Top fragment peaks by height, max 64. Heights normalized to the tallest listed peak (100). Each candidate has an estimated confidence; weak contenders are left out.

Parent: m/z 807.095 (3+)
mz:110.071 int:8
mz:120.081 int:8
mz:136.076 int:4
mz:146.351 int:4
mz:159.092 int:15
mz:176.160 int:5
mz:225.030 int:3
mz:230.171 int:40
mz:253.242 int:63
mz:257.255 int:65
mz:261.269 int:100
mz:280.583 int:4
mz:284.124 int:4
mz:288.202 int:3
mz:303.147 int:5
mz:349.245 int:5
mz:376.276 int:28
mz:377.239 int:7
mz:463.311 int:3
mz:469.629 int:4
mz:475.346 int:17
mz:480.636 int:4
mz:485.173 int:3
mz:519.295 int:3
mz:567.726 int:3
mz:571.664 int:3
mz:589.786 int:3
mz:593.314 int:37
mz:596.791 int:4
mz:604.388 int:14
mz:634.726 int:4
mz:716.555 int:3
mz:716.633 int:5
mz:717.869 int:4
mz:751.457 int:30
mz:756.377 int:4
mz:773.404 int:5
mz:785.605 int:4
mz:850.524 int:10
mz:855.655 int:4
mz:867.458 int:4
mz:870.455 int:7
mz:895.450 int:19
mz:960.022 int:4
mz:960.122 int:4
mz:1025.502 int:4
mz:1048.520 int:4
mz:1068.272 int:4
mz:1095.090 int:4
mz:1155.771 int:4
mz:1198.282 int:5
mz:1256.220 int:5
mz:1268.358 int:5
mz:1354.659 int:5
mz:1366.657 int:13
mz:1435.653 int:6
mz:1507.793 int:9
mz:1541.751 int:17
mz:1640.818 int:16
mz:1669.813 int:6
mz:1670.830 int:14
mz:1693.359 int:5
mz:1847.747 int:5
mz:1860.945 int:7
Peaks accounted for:
y(1)	376.28
y(2)	475.35
y(3)	604.39
y(4)	751.46
y(5)	850.52
y(11)	1507.79
b(1)	377.24
b(3)	593.31
b(4)	756.38
b(5)-NH3	895.45
b(10)-NH3	1366.66
a(1)	349.25
Imm-F	120.08
Imm-Y	136.08
Imm-W	159.09
cleaved tag	230.17
Leading candidate: (tmt)-FTDYRPETGSWVFEVK(tmt) [99%]
Formula: C108[13C]8H169N23[15N]2O31
Calculated mass: 2418.2625 Da
Matched intensity: 36%
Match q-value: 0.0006
Taxon: Mytilus galloprovincialis
Measured neutral mass: 2418.263 Da
Residues whose order the peaks leave open: T2-D3, P6-W11

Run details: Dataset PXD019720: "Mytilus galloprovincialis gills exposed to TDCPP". The material is from Mytilus galloprovincialis. The protein sample was treated with trypsin for digestion. Mass spectrometer: LTQ Orbitrap Elite.